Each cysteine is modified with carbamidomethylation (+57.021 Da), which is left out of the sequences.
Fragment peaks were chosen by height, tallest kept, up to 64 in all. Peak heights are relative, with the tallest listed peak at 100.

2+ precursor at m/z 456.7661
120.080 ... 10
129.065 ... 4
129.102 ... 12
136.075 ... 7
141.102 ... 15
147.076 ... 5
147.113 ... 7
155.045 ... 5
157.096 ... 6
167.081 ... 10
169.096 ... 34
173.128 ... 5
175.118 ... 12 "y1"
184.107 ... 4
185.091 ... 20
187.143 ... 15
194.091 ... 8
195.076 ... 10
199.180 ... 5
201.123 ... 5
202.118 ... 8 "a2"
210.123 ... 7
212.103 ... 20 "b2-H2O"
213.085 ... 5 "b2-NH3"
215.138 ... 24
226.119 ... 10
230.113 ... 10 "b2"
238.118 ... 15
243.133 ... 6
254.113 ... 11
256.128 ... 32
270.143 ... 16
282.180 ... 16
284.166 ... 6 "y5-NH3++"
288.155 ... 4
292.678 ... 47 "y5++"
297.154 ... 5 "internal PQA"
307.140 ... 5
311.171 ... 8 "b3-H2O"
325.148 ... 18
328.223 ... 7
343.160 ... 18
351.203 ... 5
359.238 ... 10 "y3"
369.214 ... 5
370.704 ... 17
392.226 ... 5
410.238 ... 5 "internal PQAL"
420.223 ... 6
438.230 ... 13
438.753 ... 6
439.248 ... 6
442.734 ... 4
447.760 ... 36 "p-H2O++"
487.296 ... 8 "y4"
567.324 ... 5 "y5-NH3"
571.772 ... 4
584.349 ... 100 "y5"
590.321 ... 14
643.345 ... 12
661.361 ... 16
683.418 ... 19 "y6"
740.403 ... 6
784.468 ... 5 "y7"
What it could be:
1. QTVPQALR: 99%
Mods: none | Calculated monoisotopic mass: 911.5189 Da | Precursor error: -1.3 ppm | Intensity explained: 39% | Backbone bonds with an ion: 6 of 7 | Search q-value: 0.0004 | Source protein: RNA helicase (ddx-17, Q9XUW5) | Position in protein: 500-507 | Order not fixed by the main ion series: A6-L7

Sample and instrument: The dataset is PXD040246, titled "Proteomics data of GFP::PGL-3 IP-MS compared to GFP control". This sample is of Caenorhabditis elegans origin. Conditions of this sample: material: embryos; treatment: heat stress (26 °C); extract: GFP-Trap immunoprecipitation. Enzyme used for proteolysis: trypsin. Instrument = Orbitrap Exploris 480; fragmentation = HCD.